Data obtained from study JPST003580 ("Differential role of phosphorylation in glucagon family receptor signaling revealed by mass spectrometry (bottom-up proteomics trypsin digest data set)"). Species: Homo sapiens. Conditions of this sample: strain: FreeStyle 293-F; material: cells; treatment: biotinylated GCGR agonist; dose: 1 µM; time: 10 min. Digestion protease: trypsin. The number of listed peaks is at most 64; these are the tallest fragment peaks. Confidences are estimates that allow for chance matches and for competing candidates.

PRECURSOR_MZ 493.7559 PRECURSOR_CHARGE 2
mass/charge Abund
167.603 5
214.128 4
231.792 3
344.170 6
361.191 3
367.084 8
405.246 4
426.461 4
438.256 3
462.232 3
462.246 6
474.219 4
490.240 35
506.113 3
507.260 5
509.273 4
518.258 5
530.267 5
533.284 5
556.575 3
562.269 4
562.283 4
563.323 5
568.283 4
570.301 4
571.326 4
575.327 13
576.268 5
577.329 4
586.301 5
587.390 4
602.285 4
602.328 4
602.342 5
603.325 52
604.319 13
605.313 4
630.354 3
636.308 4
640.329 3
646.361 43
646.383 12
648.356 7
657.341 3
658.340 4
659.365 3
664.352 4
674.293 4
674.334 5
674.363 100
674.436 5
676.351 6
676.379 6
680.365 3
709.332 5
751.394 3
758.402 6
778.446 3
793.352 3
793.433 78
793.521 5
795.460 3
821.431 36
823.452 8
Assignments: 214.13 is b2 +GR, 490.24 is b4 +FE, 603.33 is b5 +L, 674.36 is b6 +A, 821.43 is b7 +F, 344.17 is b3-NH3, 586.30 is b5-NH3, 657.34 is b6-NH3, 462.25 is a4, 575.33 is a5, 793.43 is a7
Candidates:
#1 GRFELAFF [very likely]
Formula: C49H67N11O11
Precursor error: -5.0 ppm
Matched intensity: 54%
Bonds covered: 5 of 7
Peptide ends: one end was not made by the enzyme
Order not shown by the fragments: G1-R2, F3-E4